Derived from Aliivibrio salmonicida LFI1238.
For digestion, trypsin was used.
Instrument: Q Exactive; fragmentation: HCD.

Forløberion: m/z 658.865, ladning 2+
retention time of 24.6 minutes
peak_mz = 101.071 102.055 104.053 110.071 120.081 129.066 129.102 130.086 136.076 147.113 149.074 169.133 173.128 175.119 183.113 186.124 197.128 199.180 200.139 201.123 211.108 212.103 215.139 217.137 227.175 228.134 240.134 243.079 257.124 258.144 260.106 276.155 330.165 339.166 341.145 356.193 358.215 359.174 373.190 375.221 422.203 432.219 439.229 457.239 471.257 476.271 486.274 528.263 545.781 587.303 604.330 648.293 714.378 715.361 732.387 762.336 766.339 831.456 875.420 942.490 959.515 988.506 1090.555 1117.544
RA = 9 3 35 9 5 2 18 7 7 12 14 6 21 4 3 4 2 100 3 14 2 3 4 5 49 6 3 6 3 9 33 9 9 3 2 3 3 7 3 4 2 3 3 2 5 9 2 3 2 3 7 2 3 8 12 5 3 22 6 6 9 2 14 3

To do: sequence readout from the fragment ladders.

From precursor m/z 658.865 and charge 2+, the neutral mass comes to 1315.715 Da.

Starting from water plus a proton (19.018), the y series reads from the C-terminus:
y1 147.113: +128.095 = K
y2 276.155: +129.042 = E
y3 375.221: +99.066 = V
y4 476.271: +101.050 = T
y5 604.330: +128.059 = Q
y6 732.387: +128.057 = Q
y7 831.456: +99.069 = V
y8 959.515: +128.059 = Q
y9 1090.555: +131.040 = M
From the final y ion to the full peptide (MH+): 226.17 = possibly L/I + L/I

Stepping through the b ions from the N-terminus, beginning from a proton (1.007):
b2 227.175: +226.168 = possibly L/I + L/I
b3 358.215: +131.040 = M
b4 486.274: +128.059 = Q

From these steps alone: (226.168 Da)MQVQQTVEK.

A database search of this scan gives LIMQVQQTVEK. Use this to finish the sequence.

The gap of 226.168 is LI, calculated 226.168.
Peptide mass: 1315.717 Da (calculated).

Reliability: 99%
Annotated peaks: imm. Q 101.071 | imm. E 102.055 | imm. M 104.053 | y1-H2O 129.102 | y1-NH3 130.086 | y1 147.113 | a2 199.180 | QV-CO internal 200.139 | b2 227.175 | QV internal 228.134 | QQ internal 257.124 | y2-H2O 258.144 | MQ internal 260.106 | y2 276.155 | QVQ internal 356.193 | b3 358.215 | MQV internal 359.174 | IMQ internal 373.190 | y3 375.221 | VQQT internal 457.239 | y8-H2O^2 471.257 | y4 476.271 | b4 486.274 | y9^2 545.781 | y5-NH3 587.303 | y5 604.330 | y6-H2O 714.378 | y6-NH3 715.361 | y6 732.387 | y7 831.456 | y8 959.515 | y9 1090.555
Probable second peptide in the scan: TVEILNTDAEGR (2+, m/z 659.34): y1 175.119 | b2 201.123 | b3 330.165 | y4 432.219 | y6 648.293 | y7 762.336 | y8 875.420 | y9 988.506 | y10 1117.544